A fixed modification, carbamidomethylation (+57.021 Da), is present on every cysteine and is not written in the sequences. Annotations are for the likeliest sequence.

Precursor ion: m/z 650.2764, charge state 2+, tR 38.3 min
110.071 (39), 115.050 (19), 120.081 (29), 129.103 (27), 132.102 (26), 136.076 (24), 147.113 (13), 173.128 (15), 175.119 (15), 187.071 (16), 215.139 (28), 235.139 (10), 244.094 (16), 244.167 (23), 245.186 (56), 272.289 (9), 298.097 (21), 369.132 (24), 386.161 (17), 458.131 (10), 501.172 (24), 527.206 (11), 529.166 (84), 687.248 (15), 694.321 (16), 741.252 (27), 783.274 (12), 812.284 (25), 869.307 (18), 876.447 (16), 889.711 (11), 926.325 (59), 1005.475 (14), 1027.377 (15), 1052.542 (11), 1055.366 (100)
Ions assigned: y1 +I at 132.102, y2 +L at 245.186, b3 +ACH at 369.132, b4 +C at 529.166, b6 +PD at 741.252, b7 +A at 812.284, b8 +G at 869.307, b9 +G at 926.325, b10 +E at 1055.366, a4 at 501.172, a10 at 1027.377, internal-GG at 115.050, internal-DA at 187.071, internal-DAG at 244.094, internal-CH at 298.097, internal-CHC at 458.131, immonium H at 110.071
Call: ACHCPDAGGELI
Est. probability: 99%
Not ruled out: none found
Modifications: only the fixed ones; Chemical formula: C52H82N16O19S2; Error: -0.1 ppm; Peptide ends: one end was not made by the enzyme

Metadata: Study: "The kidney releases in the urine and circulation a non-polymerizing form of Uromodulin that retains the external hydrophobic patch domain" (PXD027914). Species: Homo sapiens. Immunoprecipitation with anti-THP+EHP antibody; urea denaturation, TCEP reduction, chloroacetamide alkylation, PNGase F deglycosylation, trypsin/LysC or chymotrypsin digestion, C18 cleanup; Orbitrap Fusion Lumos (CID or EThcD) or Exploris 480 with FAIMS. The sample: material: urine; method: Orbitrap Exploris 480, FAIMS 3 compensation voltages, 180 min gradient. Enzyme: trypsin. The technique used to fragment the peptides was HCD.